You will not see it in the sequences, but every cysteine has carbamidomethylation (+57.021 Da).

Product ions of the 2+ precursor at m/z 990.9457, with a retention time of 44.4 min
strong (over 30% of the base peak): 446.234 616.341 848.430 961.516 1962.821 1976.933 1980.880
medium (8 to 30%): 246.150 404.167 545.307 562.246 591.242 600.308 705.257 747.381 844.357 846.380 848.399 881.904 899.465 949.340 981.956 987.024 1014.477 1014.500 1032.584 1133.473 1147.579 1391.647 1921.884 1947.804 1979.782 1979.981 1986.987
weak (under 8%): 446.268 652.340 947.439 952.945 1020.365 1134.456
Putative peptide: SMANWDEDALTMAVEAAR, probability 99%
PTMs: none
Elemental formula: C82H129N23O30S2
Precursor error: +2.6 ppm
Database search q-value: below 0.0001
Protein: 3-hydroxy-3-methylglutaryl CoA synthase (CCNA_01498, A0A0H3C882)
Protein's organism: Caulobacter vibrioides
Precursor neutral mass: 1979.877 Da
Residues whose order the peaks leave open: E15-R18
Ions assigned: {"404.17": "b4", "446.23": "y4", "545.31": "y5", "616.34": "y6", "705.26": "b6", "747.38": "y7", "846.38": "y15(2+)", "848.43": "y8", "881.90": "y16(2+)", "947.44": "y17(2+)", "949.34": "b8", "961.52": "y9", "981.96": "prec-H2O(2+)", "1020.37": "b9", "1133.47": "b10", "1147.58": "y11", "1391.65": "y13", "1980.88": "prec"}

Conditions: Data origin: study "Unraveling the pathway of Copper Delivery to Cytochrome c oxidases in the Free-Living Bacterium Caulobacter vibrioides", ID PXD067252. The specimen is from Caulobacter vibrioides NA1000. Sample details: strain: NA1000; material: whole cells. Digestion: trypsin. Acquisition was done on timsTOF Pro.